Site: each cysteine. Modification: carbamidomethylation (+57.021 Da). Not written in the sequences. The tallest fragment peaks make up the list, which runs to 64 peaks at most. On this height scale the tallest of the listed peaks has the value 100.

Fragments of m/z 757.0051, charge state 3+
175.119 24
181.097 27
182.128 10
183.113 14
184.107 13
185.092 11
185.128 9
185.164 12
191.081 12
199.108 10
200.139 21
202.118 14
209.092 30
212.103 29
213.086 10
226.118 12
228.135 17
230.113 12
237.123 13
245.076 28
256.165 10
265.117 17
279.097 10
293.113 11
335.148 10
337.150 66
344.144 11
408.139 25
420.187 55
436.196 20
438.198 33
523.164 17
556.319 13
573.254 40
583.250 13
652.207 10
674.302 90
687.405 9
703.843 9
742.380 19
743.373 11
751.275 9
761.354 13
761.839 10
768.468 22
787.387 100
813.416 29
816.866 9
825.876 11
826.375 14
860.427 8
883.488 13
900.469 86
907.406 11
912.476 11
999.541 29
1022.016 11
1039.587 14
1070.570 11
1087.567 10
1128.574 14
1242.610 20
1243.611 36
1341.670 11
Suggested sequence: EPQTYEDYDEVIITHTCR, 0.99
Modifications: only the fixed ones
Explained intensity: 64%
Backbone bonds with an ion: 14 of 17
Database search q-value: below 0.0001
Neutral mass: 2267.993 Da
Fragment assignments: y1 (175.12); a2 (199.11); internal-QT-28 (202.12); b2-18 (209.09); internal-QT-18 (212.10); internal-PQ (226.12); internal-QT (230.11); internal-TY-28 (237.12); internal-ED (245.08); internal-TY (265.12); internal-DY (279.10); internal-YE (293.11); y2 (335.15); b3-18 (337.15); internal-DEV (344.14); internal-YED (408.14); y3 (436.20); b4-18 (438.20); internal-EDYD (523.16); y4 (573.25); y5 (674.30); y11(2+) (703.84); y12(2+) (761.35); y6 (787.39); y13-18(2+) (816.87); y13(2+) (825.88); y13(2+) M+1 (826.38); y7 (900.47); y14(2+) (907.41); y8 (999.54); y9 (1128.57); y10 (1243.61)
Likely also present: QVLTFTTHVGDSAVAGEGNPIR (3+, m/z 757.06): b2 (228.14); y5 (556.32); y7 (742.38); y8 (813.42); y13 (1242.61); y14 (1341.67)

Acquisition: The study's record names Alteromonas macleodii and Ruegeria pomeroyi DSS-3. Experimental condition: strain: DSS-3; material: cells; medium: acetate. Proteins were digested with trypsin. Run on Orbitrap Fusion.